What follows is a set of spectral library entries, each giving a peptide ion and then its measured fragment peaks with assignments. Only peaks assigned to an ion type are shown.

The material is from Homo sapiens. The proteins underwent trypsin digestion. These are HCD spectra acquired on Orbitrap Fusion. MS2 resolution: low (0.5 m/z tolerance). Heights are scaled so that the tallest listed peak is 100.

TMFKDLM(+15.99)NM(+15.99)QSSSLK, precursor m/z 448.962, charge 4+
120.14 | 73 = F immonium
129.09 | 100 = y1-18
147.21 | 36 = y1
325.26 | 74 = y6(2+)
455.59 | 76 = y8(2+)
520.36 | 85 = y9-18(2+)
Certainty: probable, 85%
Competing matches: TM(+15.99)FKDLMNM(+15.99)QSSSLK (outside chance, 10%)

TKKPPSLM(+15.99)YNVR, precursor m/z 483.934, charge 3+
136.04 | 66 = Y immonium
157.15 | 25 = y1-18
175.21 | 43 = y1
212.20 | 21 = b2-18
230.15 | 28 = b2
340.19 | 21 = b3-18
388.31 | 26 = y3
478.07 | 54 = precursor-18(3+)
547.01 | 100 = y9(2+)
551.34 | 70 = y4
638.55 | 22 = b11(2+)
698.36 | 45 = y5
699.40 | 26 = y5 M+1
995.57 | 27 = y8
Certainty: secure, 99%